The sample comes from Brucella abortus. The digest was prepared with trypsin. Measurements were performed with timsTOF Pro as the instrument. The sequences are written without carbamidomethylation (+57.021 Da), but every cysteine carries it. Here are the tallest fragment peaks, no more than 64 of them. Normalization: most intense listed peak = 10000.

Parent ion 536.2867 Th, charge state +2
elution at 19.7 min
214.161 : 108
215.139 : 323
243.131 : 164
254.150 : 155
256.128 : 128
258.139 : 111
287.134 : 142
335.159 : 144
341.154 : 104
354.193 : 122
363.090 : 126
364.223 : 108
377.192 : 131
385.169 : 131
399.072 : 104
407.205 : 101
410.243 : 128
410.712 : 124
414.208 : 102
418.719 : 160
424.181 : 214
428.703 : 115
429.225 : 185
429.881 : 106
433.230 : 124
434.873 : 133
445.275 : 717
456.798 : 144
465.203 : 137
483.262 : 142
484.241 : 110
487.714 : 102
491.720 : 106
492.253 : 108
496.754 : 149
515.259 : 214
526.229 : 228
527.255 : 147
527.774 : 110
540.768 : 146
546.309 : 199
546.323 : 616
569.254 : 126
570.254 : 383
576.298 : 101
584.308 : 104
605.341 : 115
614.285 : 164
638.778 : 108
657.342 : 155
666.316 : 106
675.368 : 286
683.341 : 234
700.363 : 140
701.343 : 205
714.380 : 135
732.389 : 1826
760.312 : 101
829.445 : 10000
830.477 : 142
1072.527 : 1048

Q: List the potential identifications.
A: ELPGETGQLK
Chance of being right: 99%

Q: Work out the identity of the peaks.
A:
mz,ion
215.139,a2
243.131,b2
287.134,int TGQ
385.169,int PGET
445.275,y4
527.774,prec-NH3++
546.323,y5
570.254,int PGETGQ
666.316,b7-H2O
675.368,y6
714.380,y7-H2O
732.389,y7
829.445,y8

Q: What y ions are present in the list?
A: y4, y5, y6, y7 and y8.

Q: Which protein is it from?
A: Transcriptional regulator, hypothetical (BruAb1_1185, Q57CW1), residues 74 to 83.